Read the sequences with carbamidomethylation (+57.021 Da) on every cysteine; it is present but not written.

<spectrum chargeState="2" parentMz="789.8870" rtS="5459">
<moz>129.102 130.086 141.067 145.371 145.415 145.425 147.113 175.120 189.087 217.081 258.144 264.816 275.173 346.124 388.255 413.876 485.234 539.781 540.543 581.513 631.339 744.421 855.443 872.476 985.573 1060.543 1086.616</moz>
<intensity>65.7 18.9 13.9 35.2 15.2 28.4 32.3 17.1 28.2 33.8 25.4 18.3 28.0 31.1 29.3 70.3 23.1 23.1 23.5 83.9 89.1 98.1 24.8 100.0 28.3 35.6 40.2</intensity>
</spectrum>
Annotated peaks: y1 147.11, y2 275.17, y3 388.26, y5 631.34, y6 744.42, y7 872.48, y8 985.57, y9 1086.62, b2 217.08, b3 346.12, y1-H2O 129.10, y1-NH3 130.09, y2-NH3 258.14, a2 189.09, internal QINE 485.23
Best match: SEEM[Oxidation]TLQINELQK
Confidence in the match: very high
Mods: oxidation on M4; Chemical formula: C65H111N17O26S; Error: -0.8 ppm; Explained intensity: 63%; Bond coverage: 10 of 12; Organism: Homo sapiens; Precursor neutral mass: 1577.759 Da; Residues whose order the peaks leave open: S1-E2, N9-E10

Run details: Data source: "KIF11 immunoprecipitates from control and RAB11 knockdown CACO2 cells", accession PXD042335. Species: Homo sapiens. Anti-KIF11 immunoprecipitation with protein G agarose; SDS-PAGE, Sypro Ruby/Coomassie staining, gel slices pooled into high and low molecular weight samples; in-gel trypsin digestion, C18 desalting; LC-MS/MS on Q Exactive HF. Recorded for this sample: strain: Caco2; material: cell lysate immunoprecipitate; genotype: RAB11 knockdown; treatment: anti-KIF11 immunoprecipitation. Digestion was done with trypsin. Mass spectrometer: Q Exactive HF. Fragmentation method: HCD.